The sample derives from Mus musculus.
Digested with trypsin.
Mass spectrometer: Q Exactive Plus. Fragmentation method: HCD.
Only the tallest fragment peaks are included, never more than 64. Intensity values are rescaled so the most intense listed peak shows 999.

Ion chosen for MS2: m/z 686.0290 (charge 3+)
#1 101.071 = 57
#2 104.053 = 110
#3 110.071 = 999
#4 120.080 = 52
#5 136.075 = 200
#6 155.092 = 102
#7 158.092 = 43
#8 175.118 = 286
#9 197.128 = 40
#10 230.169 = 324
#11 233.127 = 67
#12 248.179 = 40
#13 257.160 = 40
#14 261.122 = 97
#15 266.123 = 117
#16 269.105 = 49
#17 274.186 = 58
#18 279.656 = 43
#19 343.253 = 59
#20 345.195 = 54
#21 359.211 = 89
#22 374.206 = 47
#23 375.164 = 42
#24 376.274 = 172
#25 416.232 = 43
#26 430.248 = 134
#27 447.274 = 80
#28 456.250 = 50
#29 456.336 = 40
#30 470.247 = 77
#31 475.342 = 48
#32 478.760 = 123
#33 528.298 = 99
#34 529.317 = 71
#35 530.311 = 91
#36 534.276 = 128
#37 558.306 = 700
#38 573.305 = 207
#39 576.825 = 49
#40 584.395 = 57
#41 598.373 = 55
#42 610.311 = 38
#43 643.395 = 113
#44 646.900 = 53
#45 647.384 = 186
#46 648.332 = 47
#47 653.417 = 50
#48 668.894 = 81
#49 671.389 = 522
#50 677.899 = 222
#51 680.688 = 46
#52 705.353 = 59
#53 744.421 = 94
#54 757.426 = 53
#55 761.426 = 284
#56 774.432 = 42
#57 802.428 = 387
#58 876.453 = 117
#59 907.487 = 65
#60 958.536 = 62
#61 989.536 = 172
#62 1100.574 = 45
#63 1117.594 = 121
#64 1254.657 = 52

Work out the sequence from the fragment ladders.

Precursor neutral mass is 2055.065 Da (m/z 686.0290, charge state 3+).

y ladder, read from the C-terminal end, beginning with water plus a proton (19.018):
y1 175.118: +156.100 = R
y2 274.186: +99.068 = V
y? 647.384: +373.198 = a gap that this step does not resolve
y? 761.426: +114.042 = N
y? 876.453: +115.027 = D
y? 989.536: +113.083 = L/I
y? 1117.594: +128.058 = Q
y? 1254.657: +137.063 = H
Going from the last y ion to the whole peptide (MH+): 801.42 = a gap that this step does not resolve

The b ladder begins at 1.007 (a proton) and is read from the N-terminus:
b1 359.211: +358.204 = E with the terminal +229.16
b2 430.248: +71.037 = A
b3 558.306: +128.058 = Q
b4 671.389: +113.083 = L/I
b5 802.428: +131.039 = M

Putting the steps together: [TMT6plex]-EAQLMHQLDN<373.198>VR. This is not a full sequence. Mass does not tell L from I, so L stands for either.

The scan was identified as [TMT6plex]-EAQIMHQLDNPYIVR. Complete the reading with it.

373.198 Da is PYI, whose residues add up to 373.200.
Peptide mass: 2055.077 Da (calculated).

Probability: 0.99
Peak annotations: 101.071: immonium Q, 104.053: immonium M, 110.071: immonium H, 136.075: immonium Y, 158.092: y_1-NH3, 175.118: y_1, 230.169: whole tag, 233.127: int(PY-CO), 257.160: y_2-NH3, 261.122: int(PY), 266.123: int(HQ), 269.105: int(MH), 274.186: y_2, 359.211: b_1, 374.206: int(PYI), 375.164: int(NPY), 430.248: b_2, 470.247: b_6 2+, 530.311: a_3, 534.276: b_7 2+, 558.306: b_3, 643.395: a_4, 647.384: y_5, 648.332: b_9 2+, 671.389: b_4, 705.353: b_10 2+, 761.426: y_6, 774.432: a_5, 802.428: b_5, 876.453: y_7, 989.536: y_8, 1100.574: y_9-NH3, 1117.594: y_9, 1254.657: y_10